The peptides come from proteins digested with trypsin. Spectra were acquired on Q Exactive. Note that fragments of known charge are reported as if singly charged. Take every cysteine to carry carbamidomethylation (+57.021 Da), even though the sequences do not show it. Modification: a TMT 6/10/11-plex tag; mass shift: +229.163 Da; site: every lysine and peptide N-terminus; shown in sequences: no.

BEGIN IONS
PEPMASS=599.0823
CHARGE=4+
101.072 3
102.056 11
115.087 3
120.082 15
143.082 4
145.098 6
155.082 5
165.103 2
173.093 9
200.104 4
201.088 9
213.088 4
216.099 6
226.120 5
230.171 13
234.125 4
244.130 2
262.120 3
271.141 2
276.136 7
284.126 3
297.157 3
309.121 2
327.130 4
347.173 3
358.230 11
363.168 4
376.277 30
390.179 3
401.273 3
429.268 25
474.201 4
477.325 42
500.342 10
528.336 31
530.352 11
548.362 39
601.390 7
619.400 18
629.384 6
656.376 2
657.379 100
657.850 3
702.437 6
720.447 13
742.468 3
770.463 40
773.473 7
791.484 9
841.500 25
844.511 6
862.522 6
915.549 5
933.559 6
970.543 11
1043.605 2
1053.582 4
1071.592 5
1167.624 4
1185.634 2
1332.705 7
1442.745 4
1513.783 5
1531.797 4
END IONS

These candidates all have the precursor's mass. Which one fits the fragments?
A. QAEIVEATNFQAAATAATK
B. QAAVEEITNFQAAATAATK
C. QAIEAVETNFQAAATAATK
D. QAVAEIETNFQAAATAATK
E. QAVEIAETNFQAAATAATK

Result: E, QAVEIAETNFQAAATAATK. b and y ions matched in the spectrum: 16 for A, 15 for B, 16 for C, 17 for D and 19 for E.

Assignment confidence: very high, 99%
Peak labels: 657.379 (b4), 477.325 (y2), 770.463 (b5), 548.362 (y3), 528.336 (b3), 376.277 (y1), 429.268 (b2), 841.500 (b6), 619.400 (y4), 120.082 (F immonium), 720.447 (y5), 230.171 (cleaved tag), 970.543 (b7), 358.230 (b1), 530.352 (y3-18), 102.056 (E immonium), 500.342 (a3), 173.093 (int(AT)), 791.484 (y6), 201.088 (int(AE)), 601.390 (y4-18), 276.136 (int(FQ)), 773.473 (y6-18), 1332.705 (b10), 216.099 (int(TN)), 145.098 (int(AT-28)), 862.522 (y7), 629.384 (a4), 844.511 (y7-18), 702.437 (y5-18), 933.559 (y8), 155.082 (int(AT-18)), 1071.592 (b8), 915.549 (y8-18), 1513.783 (b12-18), 226.120 (int(AAT-18)), 1167.624 (b9-18), 1442.745 (b11-18), 143.082 (int(AA)), 1053.582 (b8-18), 363.168 (int(TNF)), 1531.797 (b12), 234.125 (int(NF-28)), 200.104 (int(QA)), 390.179 (int(NFQ)), 101.072 (Q immonium), 347.173 (int(FQA)), 742.468 (a5), 262.120 (int(NF)), 115.087 (int(AA-28)), 401.273 (a2), 271.141 (int(QAA)), 1043.605 (y9-18), 244.130 (int(AAT)), 1185.634 (b9)